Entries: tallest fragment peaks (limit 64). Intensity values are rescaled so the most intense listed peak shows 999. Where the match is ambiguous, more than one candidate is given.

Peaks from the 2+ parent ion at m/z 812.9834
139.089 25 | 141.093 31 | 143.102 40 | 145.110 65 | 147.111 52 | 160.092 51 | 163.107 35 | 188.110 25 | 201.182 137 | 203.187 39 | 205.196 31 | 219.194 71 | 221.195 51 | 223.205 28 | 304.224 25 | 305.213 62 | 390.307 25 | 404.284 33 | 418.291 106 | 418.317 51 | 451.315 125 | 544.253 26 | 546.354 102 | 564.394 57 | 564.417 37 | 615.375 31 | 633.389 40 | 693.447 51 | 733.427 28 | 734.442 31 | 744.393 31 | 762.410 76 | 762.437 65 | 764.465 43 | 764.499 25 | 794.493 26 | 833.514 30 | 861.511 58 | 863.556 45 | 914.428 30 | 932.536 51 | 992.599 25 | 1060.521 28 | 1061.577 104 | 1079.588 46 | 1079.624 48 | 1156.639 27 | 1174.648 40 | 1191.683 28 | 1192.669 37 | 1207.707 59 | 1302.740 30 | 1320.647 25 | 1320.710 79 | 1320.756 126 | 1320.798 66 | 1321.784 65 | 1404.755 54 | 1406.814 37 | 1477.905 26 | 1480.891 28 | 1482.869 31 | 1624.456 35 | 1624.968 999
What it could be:
1) [iTRAQ8plex]-LQSEVAELK[iTRAQ8plex] [near certain, 99%]
Theoretical neutral mass: 1623.9657 Da
Bonds covered: 8 of 8
Neutral mass: 1623.952 Da
Residues whose order the peaks leave open: none
Peaks accounted for: 451.315 y(1)+ | 564.394 y(2)+ | 693.447 y(3)+ | 863.556 y(5)+ | 992.599 y(6)+ | 1079.624 y(7)+ | 1207.707 y(8)+ | 418.291 b(1)+ | 546.354 b(2)+ | 633.389 b(3)+ | 762.437 b(4)+ | 861.511 b(5)+ | 932.536 b(6)+ | 1061.577 b(7)+ | 1174.648 b(8)+ | 615.375 b(3)-H2O+ | 1156.639 b(8)-H2O+ | 390.307 a(1)+ | 1624.968 parent+ | 305.213 whole tag

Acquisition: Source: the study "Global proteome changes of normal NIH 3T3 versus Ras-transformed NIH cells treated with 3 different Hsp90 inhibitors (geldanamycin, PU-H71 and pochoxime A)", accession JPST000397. The sample was taken from Mus musculus. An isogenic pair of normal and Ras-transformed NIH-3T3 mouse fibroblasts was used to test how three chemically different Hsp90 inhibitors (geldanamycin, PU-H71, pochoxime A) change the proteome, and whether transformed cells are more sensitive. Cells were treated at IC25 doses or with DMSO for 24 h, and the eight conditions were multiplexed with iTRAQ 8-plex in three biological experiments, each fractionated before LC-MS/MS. Recorded for this sample: material: cultured fibroblast cells; time: 24 h treatment; medium: DMEM with 10% fetal bovine serum; mixed in run: normal NIH-3T3 and Ras-transformed NIH-3T3 cells treated with vehicle (DMSO), geldanamycin, PU-H71 or pochoxime A. enzyme=trypsin. Spectra from TripleTOF 5600.